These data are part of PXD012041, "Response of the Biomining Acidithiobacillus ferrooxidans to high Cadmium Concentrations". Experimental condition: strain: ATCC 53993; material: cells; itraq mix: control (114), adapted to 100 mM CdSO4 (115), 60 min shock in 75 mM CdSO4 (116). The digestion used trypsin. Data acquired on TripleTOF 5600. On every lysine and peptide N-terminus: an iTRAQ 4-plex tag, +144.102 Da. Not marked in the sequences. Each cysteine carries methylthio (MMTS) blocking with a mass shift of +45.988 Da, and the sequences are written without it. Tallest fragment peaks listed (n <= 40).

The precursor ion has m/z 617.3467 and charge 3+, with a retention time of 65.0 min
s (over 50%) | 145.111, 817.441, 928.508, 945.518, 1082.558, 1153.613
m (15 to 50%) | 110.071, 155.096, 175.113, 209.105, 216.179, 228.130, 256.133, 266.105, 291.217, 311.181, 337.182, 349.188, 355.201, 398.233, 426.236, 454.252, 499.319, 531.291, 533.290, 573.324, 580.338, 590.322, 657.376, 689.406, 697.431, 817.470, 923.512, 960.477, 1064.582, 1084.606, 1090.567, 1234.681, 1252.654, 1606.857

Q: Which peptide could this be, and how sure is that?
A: VPGTVVAHQQVQLSSR
Confidence in the match: very strong

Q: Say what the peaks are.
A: 110.071 = Imm-H, 216.179 = a1, 349.188 = y3, 590.322 = y5, 689.406 = y6, 697.431 = b6, 817.441 = y7, 945.518 = y8, 1082.558 = y9, 1153.613 = y10, 1234.681 = y11-H2O, 1252.654 = y11, 1606.857 = y15

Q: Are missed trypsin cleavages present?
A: No missed sites.

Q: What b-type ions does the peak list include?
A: b6.

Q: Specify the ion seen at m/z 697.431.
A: m/z 697.431 is identified as b6, representing the first 6 residues (VPGTVV), charge 1+.